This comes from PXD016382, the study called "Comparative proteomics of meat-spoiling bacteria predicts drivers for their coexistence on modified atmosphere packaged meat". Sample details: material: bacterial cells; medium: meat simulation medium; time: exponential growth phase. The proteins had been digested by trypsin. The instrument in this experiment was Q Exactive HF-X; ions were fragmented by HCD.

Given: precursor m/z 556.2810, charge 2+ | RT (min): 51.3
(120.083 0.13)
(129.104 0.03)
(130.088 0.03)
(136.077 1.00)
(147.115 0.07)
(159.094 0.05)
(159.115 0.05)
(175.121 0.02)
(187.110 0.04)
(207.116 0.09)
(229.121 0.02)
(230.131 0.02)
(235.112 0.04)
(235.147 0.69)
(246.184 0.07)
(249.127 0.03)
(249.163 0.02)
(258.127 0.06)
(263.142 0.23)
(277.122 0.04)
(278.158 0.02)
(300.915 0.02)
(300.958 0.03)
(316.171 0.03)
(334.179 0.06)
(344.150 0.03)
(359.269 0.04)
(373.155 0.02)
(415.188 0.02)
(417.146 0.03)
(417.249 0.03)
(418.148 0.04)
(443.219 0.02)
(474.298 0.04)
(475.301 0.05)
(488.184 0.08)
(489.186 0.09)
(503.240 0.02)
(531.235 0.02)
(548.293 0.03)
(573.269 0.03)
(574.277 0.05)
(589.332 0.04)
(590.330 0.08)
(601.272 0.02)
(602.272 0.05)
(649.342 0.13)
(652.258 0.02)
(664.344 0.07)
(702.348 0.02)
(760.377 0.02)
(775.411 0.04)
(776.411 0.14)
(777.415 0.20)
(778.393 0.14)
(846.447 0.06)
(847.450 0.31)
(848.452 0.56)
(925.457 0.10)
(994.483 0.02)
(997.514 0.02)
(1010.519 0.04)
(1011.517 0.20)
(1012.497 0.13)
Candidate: VSFETMLER
How sure: 0.90
Modified residues: none
Chemical formula: C48H78N12O16S
Monoisotopic mass: 1110.5379 Da
Intensity explained: 16%
Bonds covered: 7 of 8
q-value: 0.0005
Neutral mass: 1110.547 Da
Residues the ladder does not order: L7-E8
Fragment matches: y1 (175.121), y3 (417.249), y4 (548.293), y5 (649.342), y6 (778.393), y7 (925.457), y8 (1012.497), b2 (187.110), b3 (334.179), y6-H2O (760.377), y8-H2O (994.483), b3-H2O (316.171), a2 (159.115), immonium F (120.083)